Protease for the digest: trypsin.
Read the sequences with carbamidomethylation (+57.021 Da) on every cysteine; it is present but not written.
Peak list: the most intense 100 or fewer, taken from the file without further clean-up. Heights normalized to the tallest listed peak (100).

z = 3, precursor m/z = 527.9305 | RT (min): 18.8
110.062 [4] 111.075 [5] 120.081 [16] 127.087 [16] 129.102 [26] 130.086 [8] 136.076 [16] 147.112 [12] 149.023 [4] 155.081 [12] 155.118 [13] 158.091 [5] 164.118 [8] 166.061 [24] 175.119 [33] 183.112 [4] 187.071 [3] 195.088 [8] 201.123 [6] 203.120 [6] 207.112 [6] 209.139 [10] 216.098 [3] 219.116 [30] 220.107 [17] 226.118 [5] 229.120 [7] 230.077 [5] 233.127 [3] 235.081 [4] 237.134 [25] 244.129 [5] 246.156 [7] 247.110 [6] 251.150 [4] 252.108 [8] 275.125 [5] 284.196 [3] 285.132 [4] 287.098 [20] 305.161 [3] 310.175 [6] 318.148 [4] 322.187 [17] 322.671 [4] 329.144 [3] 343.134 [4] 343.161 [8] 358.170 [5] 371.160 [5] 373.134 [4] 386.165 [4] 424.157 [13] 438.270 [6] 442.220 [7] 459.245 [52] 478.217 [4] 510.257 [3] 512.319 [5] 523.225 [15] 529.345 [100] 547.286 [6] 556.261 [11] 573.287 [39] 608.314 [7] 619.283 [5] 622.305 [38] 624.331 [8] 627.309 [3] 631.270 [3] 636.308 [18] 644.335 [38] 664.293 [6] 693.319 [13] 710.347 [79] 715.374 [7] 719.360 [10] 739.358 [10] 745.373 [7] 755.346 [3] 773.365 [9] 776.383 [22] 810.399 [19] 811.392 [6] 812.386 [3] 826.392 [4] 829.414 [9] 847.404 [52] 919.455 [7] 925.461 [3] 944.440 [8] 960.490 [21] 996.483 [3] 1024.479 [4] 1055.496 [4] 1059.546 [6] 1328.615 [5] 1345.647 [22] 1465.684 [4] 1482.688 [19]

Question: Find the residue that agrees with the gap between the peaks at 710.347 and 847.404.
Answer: Here the gap is 137.057, a match for histidine (H) with its residue mass of 137.059.

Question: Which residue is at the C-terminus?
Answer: Arginine [R].

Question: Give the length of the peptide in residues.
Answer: 13 residues.

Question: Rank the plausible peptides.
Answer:
* VHGNDVLHHNHFR [99%]

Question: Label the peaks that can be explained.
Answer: 175.119 [y1]; 322.187 [y2]; 459.245 [y3]; 573.287 [y4]; 710.347 [y5]; 847.404 [y6]; 960.490 [y7]; 1345.647 [y11]; 237.134 [b2]; 523.225 [b5]; 158.091 [y1-17]; 305.161 [y2-17]; 442.220 [y3-17]; 556.261 [y4-17]; 693.319 [y5-17]; 636.308 [y10-17^2]; 1328.615 [y11-17]; 1465.684 [y12-17]; 209.139 [a2]; 195.088 [HG internal]; 230.077 [ND internal]; 251.150 [LH internal]; 252.108 [HN internal]; 275.125 [HH internal]; 285.132 [HF internal]; 287.098 [GND internal]; 329.144 [NDV internal]; 386.165 [GNDV internal]; 424.157 [HGND internal]; 120.081 [imm. F]
Further peaks fit a co-eluting peptide: M[Oxidation]VADADKYK [z=2] - 147.112 [y1]; 247.110 [b2]; 310.175 [y2]; 318.148 [b3]; 438.270 [y3]; 624.331 [y5]; 739.358 [y6]; 810.399 [y7]